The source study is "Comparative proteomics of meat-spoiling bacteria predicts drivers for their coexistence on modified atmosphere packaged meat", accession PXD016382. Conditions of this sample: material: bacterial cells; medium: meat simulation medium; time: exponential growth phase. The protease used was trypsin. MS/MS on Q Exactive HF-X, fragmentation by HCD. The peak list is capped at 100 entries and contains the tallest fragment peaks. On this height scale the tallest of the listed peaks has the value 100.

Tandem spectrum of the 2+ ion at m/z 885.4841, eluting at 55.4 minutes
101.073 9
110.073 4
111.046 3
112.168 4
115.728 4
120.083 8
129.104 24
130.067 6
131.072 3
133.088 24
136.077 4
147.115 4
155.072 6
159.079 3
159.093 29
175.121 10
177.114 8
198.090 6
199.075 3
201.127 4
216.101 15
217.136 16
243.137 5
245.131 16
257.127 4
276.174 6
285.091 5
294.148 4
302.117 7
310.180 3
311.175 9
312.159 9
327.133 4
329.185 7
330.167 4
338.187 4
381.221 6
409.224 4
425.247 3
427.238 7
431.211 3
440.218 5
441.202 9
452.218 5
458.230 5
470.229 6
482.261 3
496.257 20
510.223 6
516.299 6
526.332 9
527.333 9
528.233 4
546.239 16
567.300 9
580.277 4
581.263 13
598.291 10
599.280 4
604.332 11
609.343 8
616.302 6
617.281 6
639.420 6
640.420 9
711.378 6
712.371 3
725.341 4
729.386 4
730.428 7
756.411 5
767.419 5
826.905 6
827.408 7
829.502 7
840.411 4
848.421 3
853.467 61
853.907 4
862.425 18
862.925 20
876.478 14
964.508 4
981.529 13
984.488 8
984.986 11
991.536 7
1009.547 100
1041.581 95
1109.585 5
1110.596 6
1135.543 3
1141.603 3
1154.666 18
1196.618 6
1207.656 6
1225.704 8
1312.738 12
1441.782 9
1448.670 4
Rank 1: QSIESALPDVTINLNR (99%)
PTMs: none | Molecular formula: C75H128N22O27 | Monoisotopic mass: 1768.9319 Da | Mass error: +12.3 ppm | Backbone bonds with an ion: 10 of 15 | Measured neutral mass: 1768.954 Da
Explained peaks: y1 175.121 | y4 516.299 | y6 730.428 | y7 829.502 | y9 1041.581 | y10 1154.666 | y11 1225.704 | y12 1312.738 | y13 1441.782 | b2 216.101 | b3 329.185 | b4 458.230 | b6 616.302 | b7 729.386 | b2-H2O 198.090 | b2-NH3 199.075 | b3-H2O 311.175 | b3-NH3 312.159 | b4-H2O 440.218 | b4-NH3 441.202 | b5-NH3 528.233 | b6-H2O 598.291 | b6-NH3 599.280 | b7-H2O 711.378 | a1 101.073 | prec-H2O 2+ 876.478 | int(SIE) 330.167 | int(LPDV) 425.247